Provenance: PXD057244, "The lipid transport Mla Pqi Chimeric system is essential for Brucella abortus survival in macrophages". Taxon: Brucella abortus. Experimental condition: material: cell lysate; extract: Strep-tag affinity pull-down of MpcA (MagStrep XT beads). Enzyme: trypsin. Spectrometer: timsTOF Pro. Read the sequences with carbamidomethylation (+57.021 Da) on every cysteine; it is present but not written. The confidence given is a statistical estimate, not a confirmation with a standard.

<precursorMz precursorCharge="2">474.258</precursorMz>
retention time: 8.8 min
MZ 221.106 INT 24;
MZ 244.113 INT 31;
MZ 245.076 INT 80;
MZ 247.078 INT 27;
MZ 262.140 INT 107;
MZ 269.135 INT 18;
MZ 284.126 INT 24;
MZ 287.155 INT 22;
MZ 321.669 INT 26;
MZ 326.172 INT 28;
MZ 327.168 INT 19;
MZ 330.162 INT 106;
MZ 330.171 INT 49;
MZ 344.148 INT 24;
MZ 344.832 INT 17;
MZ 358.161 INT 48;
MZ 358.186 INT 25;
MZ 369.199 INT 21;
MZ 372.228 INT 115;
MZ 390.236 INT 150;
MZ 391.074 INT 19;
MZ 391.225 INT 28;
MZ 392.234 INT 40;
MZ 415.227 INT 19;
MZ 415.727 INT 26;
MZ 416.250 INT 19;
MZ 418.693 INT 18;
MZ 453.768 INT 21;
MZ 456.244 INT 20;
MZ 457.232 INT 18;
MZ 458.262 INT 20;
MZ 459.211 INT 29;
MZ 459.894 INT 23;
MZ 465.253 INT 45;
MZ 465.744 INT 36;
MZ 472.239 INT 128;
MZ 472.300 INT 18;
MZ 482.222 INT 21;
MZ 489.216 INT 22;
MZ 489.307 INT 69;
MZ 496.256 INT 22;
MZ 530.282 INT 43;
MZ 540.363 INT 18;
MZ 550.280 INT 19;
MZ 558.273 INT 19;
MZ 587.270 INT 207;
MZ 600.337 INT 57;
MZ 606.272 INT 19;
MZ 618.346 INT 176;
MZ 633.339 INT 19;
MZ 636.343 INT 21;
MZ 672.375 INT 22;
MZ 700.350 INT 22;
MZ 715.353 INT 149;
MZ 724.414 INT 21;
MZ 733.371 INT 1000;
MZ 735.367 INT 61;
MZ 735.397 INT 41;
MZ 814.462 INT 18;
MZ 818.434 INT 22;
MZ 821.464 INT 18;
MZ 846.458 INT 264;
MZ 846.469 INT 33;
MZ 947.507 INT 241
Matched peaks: {"262.140": "y2+", "390.236": "y3+", "489.307": "y4+", "618.346": "y5+", "733.371": "y6+", "846.458": "y7+", "330.162": "b3+", "459.211": "b4+", "558.273": "b5+", "372.228": "y3-H2O+", "600.337": "y5-H2O+", "715.353": "y6-H2O+", "358.186": "y6-H2O++", "415.227": "y7-NH3++", "530.282": "a5+", "465.253": "parent-H2O++", "465.744": "parent-NH3++", "947.507": "parent+", "245.076": "internal-DE", "344.148": "internal-DEV", "358.161": "internal-LDE", "457.232": "internal-LDEV", "472.239": "internal-DEVK"}
Candidate: TLDEVKDK
Assignment confidence: very high
Other candidates: none
Formula: C40H70N10O16 | Bond coverage: 6 of 7 | Observed mass: 946.501 Da